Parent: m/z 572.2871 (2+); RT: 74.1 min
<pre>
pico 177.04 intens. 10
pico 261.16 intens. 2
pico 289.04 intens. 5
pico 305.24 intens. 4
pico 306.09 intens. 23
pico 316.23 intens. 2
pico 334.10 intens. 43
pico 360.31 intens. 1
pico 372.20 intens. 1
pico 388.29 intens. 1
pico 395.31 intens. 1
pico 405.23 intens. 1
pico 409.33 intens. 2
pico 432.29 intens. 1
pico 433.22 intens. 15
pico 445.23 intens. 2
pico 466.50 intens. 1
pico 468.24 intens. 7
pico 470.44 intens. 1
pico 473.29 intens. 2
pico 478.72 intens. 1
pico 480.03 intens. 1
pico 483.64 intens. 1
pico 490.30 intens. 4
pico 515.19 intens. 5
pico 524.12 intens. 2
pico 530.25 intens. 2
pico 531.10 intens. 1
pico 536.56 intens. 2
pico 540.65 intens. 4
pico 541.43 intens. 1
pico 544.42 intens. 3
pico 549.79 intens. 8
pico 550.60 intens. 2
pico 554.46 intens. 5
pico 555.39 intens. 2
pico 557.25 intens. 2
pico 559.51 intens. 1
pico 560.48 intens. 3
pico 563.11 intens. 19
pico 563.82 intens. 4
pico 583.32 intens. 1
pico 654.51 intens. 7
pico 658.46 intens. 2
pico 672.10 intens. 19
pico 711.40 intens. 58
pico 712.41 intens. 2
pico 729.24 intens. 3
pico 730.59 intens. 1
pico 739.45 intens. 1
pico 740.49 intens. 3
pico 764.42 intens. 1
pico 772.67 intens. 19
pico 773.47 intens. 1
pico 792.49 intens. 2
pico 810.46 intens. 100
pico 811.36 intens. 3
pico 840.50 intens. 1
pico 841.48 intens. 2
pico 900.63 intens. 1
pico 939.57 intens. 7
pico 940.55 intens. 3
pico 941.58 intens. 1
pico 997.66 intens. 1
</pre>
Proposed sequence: (cam)-FEVGSVYTGK
Reliability: moderate
Neutral mass: 1142.560 Da
Peak assignments: a1 (177.04), y3 (305.24), a2 (306.09), b2 (334.10), b3 (433.22), y4 (468.24), b4 (490.30), parent-H2O++ (563.11), y6 (654.51), y7 (711.40), y7 isotope (712.41), y8-H2O (792.49), y8 (810.46), y8 isotope (811.36), y9 (939.57)

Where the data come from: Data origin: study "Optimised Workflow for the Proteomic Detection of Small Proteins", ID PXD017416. In terms of species, the sample is from Bacillus subtilis subsp. subtilis str. 168. The peptides result from digestion with trypsin. Spectra were acquired by CID fragmentation. Fragment tolerance: 0.5 m/z.